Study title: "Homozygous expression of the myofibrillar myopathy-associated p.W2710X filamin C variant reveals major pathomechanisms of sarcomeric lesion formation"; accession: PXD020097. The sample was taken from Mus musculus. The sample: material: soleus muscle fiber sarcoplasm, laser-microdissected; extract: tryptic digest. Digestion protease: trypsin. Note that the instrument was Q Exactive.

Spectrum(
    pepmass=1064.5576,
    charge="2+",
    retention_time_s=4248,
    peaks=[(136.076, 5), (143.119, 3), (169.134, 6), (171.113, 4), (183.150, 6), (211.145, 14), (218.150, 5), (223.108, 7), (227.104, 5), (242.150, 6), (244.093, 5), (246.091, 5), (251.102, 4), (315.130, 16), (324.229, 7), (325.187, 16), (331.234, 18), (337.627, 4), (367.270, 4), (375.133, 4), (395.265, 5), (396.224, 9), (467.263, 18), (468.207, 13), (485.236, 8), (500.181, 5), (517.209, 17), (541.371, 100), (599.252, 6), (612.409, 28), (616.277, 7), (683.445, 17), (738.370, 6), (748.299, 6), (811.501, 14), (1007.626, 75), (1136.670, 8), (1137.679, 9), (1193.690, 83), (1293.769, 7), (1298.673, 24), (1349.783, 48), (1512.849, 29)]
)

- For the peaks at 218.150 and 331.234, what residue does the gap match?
  Observed 113.084, residue mass 113.084, matched to leucine or isoleucine (L/I).

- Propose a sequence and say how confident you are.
  VAAENMYGVGEPVQAAPIIAK (very strong, 99%)

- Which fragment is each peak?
  218.15  y2
331.23  y3
541.37  y5
612.41  y6
683.45  y7
811.50  y8
1007.63  y10
1136.67  y11
1193.69  y12
1349.78  y14
1512.85  y15
171.11  b2
242.15  b3
485.24  b5
616.28  b6
468.21  b5-17
599.25  b6-17
143.12  a2
183.15  internal PI-28
211.15  internal PI
227.10  internal EP
244.09  internal EN
246.09  internal NM
315.13  internal AEN
324.23  internal PII
325.19  internal PVQ
375.13  internal ENM
395.27  internal APII
396.22  internal PVQA
467.26  internal PVQAA
136.08  Imm-Y
1137.68  y11 M+1